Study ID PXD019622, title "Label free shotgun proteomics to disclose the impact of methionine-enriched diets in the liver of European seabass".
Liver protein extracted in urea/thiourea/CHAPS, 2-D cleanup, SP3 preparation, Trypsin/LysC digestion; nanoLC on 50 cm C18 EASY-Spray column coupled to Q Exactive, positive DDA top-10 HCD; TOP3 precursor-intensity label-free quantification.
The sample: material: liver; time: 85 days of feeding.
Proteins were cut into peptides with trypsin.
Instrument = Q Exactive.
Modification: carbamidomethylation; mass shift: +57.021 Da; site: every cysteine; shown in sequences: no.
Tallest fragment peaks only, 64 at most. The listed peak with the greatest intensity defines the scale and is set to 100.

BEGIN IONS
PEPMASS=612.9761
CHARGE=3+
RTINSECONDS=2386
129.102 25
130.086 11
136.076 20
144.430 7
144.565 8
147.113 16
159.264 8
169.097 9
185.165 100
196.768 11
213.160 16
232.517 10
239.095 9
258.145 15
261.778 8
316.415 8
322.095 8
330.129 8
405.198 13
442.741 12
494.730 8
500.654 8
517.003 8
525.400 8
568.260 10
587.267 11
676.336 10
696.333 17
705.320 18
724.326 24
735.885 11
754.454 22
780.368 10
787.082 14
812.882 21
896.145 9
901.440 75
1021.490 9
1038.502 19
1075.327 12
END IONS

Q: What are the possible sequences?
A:
* VLGSEEALHPVHYEEK, very strong, 99%

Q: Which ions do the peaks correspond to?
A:
y1-H2O: 129.102
y1-NH3: 130.086
Imm-Y: 136.076
y1: 147.113
a2: 185.165
b2: 213.160
y2-H2O: 258.145
internal EEA: 330.129
y3: 405.198
y4: 568.260
y11++: 676.336
y5: 705.320
y14++: 812.882
y7: 901.440
y8: 1038.502

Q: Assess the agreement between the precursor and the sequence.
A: Compared with the calculated m/z (612.9757), the error amounts to +0.6 ppm.

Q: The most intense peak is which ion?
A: The peak at m/z 185.165 is assigned to a2, which represents the first 2 residues (VL), charge 1+, minus CO.